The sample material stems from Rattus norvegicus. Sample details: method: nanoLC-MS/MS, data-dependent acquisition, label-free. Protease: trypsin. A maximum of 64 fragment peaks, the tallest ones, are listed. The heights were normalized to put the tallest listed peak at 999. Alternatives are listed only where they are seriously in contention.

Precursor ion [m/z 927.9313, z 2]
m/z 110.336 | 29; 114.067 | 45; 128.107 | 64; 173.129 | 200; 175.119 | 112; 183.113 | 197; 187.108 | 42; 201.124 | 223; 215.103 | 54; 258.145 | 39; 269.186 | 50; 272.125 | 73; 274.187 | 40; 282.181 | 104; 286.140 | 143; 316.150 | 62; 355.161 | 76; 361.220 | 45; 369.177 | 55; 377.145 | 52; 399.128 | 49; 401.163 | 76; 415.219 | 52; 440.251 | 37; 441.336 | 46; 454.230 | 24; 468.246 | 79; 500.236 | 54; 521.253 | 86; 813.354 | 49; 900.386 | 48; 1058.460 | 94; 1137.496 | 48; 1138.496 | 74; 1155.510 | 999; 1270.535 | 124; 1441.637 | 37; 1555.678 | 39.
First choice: VTVDGLDPGTSYEC[Carbamidomethyl]SVR
Conf.: 0.99
Modified residues: carbamidomethylation on C14
Chemical formula: C77H123N21O30S
Calculated mass: 1853.8465 Da
Cleavages seen: 12 of 16
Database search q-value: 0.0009
Organism: Rattus norvegicus
Neutral mass: 1853.848 Da
Peaks accounted for:
y(1) +R	175.12
y(2) +V	274.19
y(3) +S	361.22
y(4) +C[Carbamidomethyl]	521.25
y(6) +YE	813.35
y(7) +S	900.39
y(9) +GT	1058.46
y(10) +P	1155.51
y(11) +D	1270.54
y(14) +DGL	1555.68
b(2) +VT	201.12
b(4) +VD	415.22
y(10)-18	1137.50
b(2)-18	183.11
b(3)-18	282.18
b(5)-18	454.23
a(2)	173.13
internal-SV	187.11
internal-VD	215.10
internal-VDG	272.13
internal-DGL	286.14
internal-TVD	316.15